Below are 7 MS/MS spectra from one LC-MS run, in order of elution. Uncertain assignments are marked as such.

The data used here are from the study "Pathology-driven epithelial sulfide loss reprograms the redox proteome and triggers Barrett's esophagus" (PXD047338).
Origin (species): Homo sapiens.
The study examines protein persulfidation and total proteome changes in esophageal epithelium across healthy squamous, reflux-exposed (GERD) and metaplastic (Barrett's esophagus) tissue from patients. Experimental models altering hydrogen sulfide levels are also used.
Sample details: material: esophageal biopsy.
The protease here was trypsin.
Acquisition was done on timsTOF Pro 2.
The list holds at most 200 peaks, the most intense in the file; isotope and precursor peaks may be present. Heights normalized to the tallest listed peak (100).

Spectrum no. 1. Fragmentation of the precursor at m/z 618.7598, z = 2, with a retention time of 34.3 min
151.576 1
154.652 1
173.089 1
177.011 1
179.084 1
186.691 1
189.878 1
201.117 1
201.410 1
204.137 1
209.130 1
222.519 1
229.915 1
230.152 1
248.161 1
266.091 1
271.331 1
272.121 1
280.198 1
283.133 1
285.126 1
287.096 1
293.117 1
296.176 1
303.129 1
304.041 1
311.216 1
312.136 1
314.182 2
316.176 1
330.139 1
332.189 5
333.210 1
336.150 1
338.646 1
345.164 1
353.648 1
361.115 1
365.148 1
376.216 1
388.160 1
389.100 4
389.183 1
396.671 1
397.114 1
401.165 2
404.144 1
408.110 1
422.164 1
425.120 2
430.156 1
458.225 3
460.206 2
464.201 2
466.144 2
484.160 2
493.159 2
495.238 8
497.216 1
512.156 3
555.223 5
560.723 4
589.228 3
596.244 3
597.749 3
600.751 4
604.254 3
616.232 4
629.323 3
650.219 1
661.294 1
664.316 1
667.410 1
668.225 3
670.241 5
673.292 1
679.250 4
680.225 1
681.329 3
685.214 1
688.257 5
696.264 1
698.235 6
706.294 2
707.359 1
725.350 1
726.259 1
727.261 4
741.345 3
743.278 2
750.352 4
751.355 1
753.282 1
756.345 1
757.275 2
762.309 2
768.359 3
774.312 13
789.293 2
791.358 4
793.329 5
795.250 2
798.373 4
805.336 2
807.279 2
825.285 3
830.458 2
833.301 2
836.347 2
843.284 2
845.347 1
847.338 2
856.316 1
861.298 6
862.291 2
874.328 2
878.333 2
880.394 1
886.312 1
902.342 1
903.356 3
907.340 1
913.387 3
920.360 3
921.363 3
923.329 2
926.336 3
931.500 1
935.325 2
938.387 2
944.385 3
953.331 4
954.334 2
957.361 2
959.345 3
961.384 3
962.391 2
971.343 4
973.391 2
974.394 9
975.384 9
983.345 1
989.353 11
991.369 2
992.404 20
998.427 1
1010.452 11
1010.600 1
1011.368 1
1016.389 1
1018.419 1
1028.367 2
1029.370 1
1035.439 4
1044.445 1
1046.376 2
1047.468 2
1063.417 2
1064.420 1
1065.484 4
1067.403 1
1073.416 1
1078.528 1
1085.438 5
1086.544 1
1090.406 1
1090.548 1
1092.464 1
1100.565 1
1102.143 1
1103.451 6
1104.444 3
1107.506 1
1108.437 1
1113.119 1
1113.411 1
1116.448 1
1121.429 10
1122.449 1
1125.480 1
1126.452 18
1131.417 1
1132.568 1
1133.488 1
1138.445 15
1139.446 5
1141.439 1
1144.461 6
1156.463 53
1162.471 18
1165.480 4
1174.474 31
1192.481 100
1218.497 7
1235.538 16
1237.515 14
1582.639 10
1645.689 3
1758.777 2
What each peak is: 248.16 y2 +TK, 376.22 y3 +Q, 725.35 y5 +WY, 1165.48 y9, 272.12 b3 +AEA, 425.12 b4 +E[Cation:Al], 512.16 b5 +S, 698.24 b6 +W, 861.30 b7 +Y, 989.35 b8 +Q, 1090.41 b9 +T, 230.15 y2-H2O, 707.36 y5-H2O, 1018.42 y8-H2O, 680.23 b6-H2O, 843.28 b7-H2O, 971.34 b8-H2O, 173.09 a2, 484.16 a5, 670.24 a6, 833.30 a7
Candidates:
1. AEAESWYQTK + an aluminium ion in place of three protons (+23.958 Da) (site open) 0.40

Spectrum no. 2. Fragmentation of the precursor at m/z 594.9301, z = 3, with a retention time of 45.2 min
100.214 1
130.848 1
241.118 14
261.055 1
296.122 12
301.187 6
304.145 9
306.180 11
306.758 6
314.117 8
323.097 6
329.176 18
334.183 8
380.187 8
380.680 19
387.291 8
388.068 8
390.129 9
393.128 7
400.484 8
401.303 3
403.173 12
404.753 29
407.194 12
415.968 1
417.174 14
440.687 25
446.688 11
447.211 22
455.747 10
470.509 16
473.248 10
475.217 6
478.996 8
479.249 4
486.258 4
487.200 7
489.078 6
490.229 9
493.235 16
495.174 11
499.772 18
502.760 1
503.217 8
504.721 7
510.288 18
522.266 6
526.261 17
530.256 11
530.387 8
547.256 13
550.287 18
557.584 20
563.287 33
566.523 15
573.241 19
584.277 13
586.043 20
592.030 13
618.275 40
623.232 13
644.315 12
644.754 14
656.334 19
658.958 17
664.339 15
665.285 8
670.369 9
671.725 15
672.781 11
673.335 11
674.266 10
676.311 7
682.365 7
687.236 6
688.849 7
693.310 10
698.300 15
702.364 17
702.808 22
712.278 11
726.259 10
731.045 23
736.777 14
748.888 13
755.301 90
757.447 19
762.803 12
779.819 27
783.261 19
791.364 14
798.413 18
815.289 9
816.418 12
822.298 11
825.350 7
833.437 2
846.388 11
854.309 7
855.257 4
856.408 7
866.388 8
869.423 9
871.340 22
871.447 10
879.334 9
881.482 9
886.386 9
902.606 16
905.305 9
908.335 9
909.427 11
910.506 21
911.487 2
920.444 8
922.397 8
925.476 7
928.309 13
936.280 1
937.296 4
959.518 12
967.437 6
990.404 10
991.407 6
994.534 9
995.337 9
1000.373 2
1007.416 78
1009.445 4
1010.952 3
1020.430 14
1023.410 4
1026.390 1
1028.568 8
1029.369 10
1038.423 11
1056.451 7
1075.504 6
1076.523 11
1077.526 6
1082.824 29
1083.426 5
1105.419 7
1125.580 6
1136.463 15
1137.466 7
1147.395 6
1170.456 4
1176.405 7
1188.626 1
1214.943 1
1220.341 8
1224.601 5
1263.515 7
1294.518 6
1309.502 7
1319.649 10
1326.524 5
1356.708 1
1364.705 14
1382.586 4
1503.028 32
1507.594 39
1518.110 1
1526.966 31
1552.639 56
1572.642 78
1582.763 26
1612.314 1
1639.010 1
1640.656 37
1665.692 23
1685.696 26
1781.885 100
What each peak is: -
Candidates: unidentified

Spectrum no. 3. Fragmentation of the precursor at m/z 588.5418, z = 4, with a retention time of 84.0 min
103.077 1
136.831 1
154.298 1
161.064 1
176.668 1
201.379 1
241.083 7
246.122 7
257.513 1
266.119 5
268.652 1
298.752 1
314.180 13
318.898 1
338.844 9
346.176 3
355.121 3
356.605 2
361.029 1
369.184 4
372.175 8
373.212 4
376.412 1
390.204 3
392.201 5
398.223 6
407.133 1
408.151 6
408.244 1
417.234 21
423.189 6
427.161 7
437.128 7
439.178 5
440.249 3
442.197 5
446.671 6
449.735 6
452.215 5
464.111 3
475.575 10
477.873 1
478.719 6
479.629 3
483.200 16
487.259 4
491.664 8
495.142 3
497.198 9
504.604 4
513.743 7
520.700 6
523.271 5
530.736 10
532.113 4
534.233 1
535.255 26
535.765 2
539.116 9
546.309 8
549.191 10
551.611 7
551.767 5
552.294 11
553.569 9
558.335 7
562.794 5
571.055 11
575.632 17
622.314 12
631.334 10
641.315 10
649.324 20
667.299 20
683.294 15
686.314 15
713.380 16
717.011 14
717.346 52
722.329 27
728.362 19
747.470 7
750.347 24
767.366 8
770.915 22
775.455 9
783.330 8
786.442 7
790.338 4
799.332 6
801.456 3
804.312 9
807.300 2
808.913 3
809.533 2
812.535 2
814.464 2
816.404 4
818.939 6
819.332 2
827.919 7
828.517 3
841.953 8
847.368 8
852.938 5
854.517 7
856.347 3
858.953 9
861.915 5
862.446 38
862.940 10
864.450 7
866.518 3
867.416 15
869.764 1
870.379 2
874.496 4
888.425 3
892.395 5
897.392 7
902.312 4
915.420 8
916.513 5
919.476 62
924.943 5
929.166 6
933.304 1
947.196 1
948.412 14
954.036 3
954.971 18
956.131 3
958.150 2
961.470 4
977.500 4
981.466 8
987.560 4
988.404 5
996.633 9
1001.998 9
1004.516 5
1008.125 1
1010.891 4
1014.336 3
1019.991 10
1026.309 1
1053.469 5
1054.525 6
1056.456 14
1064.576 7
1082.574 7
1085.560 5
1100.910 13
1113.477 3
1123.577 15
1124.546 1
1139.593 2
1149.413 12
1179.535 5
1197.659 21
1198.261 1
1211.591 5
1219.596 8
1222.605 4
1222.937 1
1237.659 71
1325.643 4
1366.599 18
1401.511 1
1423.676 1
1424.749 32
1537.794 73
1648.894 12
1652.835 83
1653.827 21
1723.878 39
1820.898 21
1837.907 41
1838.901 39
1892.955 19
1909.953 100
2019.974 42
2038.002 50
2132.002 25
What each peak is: 799.33 y5, 1424.75 y10, 475.58 y10^3+, 1537.79 y11 +L, 1652.84 y12 +D, 551.61 y12^3+, 1723.88 y13 +A, 862.45 y13^2+, 1837.91 y14 +N, 919.48 y14^2+, 954.97 y15^2+ +A, 2038.00 y16 +E, 1820.90 y14-NH3, 2019.97 y16-H2O, 372.18 internal LEE, 862.94 y13^2+ M+1, 1653.83 y12 M+1, 1838.90 y14 M+1
Candidates:
1. ALEEANADLEVKIRDW[Dioxidation]YQR 0.25

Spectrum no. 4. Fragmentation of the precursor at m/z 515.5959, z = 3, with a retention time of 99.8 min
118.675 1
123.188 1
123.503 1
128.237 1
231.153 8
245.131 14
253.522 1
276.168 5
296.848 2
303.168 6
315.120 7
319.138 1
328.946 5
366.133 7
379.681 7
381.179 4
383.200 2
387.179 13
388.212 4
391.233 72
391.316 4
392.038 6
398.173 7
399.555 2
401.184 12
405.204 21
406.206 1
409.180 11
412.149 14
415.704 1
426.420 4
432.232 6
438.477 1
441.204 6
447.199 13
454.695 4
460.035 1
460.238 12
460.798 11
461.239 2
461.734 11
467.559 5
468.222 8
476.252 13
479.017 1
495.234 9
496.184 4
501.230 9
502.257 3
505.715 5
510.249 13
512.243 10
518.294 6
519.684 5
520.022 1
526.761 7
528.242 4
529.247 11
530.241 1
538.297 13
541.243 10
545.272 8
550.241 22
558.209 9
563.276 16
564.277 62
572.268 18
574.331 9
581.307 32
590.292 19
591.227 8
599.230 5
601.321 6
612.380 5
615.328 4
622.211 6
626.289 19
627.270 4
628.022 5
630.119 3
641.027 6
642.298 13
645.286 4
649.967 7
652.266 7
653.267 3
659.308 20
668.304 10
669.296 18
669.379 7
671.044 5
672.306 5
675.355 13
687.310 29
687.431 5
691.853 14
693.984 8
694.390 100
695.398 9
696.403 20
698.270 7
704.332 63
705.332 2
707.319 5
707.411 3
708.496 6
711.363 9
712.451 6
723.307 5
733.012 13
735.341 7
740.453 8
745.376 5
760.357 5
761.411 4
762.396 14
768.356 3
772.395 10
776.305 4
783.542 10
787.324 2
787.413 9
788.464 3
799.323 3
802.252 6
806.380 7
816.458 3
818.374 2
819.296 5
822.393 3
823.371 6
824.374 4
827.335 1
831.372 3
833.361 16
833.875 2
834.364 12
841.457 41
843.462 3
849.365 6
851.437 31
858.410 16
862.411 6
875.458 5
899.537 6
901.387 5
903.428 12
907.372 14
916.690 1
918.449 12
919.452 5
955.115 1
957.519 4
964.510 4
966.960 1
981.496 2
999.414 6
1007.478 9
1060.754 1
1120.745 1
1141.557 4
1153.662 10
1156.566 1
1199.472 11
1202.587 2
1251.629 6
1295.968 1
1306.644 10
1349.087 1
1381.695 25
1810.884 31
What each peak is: 391.23 y3 +PFK, 581.31 y4 +W[Trp->Kynurenin], 694.39 y5 +L, 841.46 y6 +F, 276.17 b2 +FK, 476.25 b4 +EA, 590.29 b5 +N, 704.33 b6 +N, 564.28 y4-NH3, 526.76 y8-NH3^2+, 687.31 b6-NH3, 447.20 internal ANNF, 695.40 y5 M+1, 705.33 b6 M+1
Candidates:
1. FKEANNFLW[Trp->Kynurenin]PFK 0.90
Modified residues: oxidation to kynurenine on W9; Cleavages seen: 7 of 11; Source protein: Large ribosomal subunit protein uL30 (RPL7, P18124); Organism: Homo sapiens; Order not fixed by the main ion series: F1-K2, E3-A4, P10-K12

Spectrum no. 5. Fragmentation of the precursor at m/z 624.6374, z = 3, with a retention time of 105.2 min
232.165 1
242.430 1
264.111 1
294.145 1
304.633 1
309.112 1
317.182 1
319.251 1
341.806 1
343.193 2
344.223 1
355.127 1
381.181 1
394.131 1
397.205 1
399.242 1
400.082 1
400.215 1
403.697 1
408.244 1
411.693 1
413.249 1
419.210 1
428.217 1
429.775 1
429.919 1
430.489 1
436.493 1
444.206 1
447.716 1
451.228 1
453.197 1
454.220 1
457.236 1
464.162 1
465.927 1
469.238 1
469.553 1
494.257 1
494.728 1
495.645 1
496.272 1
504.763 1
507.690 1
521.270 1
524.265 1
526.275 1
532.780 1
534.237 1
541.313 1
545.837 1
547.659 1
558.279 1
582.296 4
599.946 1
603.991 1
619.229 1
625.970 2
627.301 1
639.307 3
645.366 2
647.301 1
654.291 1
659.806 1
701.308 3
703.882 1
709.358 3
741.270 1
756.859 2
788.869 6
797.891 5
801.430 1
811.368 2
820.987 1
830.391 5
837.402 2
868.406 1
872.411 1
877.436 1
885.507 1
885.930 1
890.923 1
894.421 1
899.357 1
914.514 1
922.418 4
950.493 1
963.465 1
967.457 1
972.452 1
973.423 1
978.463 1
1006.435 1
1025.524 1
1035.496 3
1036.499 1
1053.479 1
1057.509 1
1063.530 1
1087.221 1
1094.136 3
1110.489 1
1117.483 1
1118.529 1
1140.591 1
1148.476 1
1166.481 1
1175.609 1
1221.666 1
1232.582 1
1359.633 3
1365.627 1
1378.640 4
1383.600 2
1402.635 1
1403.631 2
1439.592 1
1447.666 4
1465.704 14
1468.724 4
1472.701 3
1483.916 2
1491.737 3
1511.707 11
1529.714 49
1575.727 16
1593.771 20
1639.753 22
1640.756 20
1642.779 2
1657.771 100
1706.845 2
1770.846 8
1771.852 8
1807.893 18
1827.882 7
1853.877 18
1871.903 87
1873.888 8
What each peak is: 294.15 y2 +M[Oxidation]K, 381.18 y3 +S, 494.26 y4 +L, 709.36 y6 +SQ, 837.40 y7 +Q, 419.21 y7^2+, 950.49 y8 +L, 1117.48 y9 +E[Cation:Ca], 1359.63 y11 +EI, 1472.70 y12 +L, 1529.71 y13 +G, 1657.77 y14 +Q, 1770.85 y15 +L, 885.93 y15^2+, 343.19 b3 +TLQ, 400.22 b4 +G, 922.42 b8, 1035.50 b9 +L, 1378.64 b12 +QSQ, 1491.74 b13 +L, 317.18 y3-CH4SO, 1053.48 y9-CH4SO, 1511.71 y13-H2O, 756.86 y13-NH3^2+, 1593.77 y14-CH4SO, 1639.75 y14-H2O, 1706.85 y15-CH4SO, 877.44 y15-NH3^2+, 496.27 b5-NH3, 1232.58 b11-H2O, 894.42 a8, 1871.90 parent, 457.24 internal LQSQ, 1036.50 b9 M+1, 1640.76 y14-H2O M+1, 1771.85 y15 M+1
Candidates:
1. TLQGLEIELQSQLSM[Oxidation]K with a calcium ion in place of two protons (+37.947 Da); the site is not settled 0.45
2. TIQGLEIELQSQLSM[Oxidation]K and a calcium ion in place of two protons (+37.947 Da), position not fixed by the fragments 0.45

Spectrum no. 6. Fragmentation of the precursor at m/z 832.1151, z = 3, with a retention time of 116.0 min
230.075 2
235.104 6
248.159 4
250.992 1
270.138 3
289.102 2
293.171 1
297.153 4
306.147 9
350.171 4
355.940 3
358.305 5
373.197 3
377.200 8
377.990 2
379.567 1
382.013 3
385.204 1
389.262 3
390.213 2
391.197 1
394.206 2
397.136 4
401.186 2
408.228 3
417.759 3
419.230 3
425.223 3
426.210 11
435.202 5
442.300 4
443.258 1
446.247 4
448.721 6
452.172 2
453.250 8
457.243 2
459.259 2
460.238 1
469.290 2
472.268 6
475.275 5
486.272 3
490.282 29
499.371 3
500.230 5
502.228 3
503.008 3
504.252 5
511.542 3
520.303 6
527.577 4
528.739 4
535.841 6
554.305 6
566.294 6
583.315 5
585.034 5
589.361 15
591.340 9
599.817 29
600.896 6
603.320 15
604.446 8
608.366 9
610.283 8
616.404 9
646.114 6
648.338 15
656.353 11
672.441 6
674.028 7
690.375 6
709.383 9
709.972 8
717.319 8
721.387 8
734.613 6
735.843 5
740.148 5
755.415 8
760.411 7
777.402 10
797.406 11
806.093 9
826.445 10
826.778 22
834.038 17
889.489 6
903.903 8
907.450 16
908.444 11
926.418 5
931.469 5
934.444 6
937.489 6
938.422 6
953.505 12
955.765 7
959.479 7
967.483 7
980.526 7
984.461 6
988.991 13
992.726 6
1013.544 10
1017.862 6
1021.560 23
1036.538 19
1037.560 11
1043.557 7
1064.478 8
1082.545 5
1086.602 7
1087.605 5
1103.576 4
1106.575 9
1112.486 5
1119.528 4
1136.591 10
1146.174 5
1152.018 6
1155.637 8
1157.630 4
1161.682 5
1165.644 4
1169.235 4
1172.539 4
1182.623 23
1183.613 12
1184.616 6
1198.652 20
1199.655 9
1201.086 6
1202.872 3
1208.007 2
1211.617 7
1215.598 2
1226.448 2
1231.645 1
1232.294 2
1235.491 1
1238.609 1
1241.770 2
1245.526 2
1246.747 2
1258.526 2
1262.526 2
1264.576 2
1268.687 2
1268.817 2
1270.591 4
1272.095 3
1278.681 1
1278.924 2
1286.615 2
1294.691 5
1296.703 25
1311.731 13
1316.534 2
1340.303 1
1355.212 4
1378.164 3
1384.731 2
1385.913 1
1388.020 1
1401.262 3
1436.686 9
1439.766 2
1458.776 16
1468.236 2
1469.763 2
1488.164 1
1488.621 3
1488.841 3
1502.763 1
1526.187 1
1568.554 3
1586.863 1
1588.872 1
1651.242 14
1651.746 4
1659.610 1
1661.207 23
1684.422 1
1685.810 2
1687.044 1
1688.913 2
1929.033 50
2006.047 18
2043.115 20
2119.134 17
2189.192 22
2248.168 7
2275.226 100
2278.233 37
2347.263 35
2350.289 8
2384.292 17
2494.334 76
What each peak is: 248.16 y2 +TK, 377.20 y3 +E, 490.28 y4 +L, 589.36 y5 +V, 1198.65 y10, 599.82 y10^2+, 1311.73 y11 +L, 656.35 y11^2+, 1458.78 y12 +F, 1586.86 y13 +Q, 1929.03 y16 +DKV, 1021.56 y17^2+ +I, 2189.19 y18 +F, 2347.26 y20 +AS, 306.15 b3 +FAS, 566.29 b5 +FI, 1036.54 b9, 1296.70 b11 +FL, 953.51 b16^2+, 472.27 y4-H2O, 1294.69 y11-NH3, 721.39 y12-NH3^2+, 1086.60 y18-NH3^2+, 435.20 b4-H2O, 583.32 b10-H2O^2+, 1278.68 b11-H2O, 826.45 parent-NH3^3+, 2494.33 parent, 419.23 internal ASFI, 826.78 parent-NH3^3+ M+1, 1199.66 y10 M+1
Candidates:
1. FASFIDKVQFLE[Dehydrated]QQNKVLETK 0.70

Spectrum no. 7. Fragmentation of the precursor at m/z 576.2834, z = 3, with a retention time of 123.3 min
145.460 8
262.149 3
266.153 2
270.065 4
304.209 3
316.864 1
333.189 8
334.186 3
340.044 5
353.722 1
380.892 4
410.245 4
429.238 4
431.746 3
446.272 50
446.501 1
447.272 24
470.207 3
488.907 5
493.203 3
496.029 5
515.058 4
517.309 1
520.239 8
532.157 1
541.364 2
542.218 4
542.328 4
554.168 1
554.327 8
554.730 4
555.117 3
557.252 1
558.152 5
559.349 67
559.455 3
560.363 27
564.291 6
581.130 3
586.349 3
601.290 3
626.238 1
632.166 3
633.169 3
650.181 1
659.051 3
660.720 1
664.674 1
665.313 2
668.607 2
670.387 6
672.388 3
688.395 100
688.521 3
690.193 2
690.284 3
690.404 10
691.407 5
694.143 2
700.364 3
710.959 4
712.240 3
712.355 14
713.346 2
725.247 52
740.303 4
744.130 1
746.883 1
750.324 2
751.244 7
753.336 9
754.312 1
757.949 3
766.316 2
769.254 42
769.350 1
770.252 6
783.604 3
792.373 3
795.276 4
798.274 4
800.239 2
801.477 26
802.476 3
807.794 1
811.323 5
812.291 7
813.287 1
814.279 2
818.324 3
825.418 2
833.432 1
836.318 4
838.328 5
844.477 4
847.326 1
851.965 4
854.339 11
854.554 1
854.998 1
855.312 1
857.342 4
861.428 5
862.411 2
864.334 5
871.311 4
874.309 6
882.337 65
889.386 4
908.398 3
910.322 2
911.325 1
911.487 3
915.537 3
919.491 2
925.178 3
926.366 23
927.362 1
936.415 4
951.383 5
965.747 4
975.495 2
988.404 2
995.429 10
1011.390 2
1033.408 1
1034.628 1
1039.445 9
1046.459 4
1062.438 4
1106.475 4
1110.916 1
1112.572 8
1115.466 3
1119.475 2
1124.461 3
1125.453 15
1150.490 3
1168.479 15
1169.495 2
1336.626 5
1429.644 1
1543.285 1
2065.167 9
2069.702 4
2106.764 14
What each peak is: 262.15 y2 +SR, 333.19 y3 +A, 446.27 y4 +L, 559.35 y5 +I, 688.40 y6 +E, 801.48 y7 +I, 712.24 b7, 926.37 b9 +TL, 1039.45 b10 +I, 1168.48 b11 +E, 429.24 y4-NH3, 542.33 y5-NH3, 670.39 y6-H2O, 795.28 b8-H2O, 1150.49 b11-H2O, 447.27 y4 M+1, 802.48 y7 M+1, 927.36 b9 M+1
Candidates:
1. GLGTDEDTLIEILASR with an aluminium ion in place of three protons (+23.958 Da); the site is not settled 0.40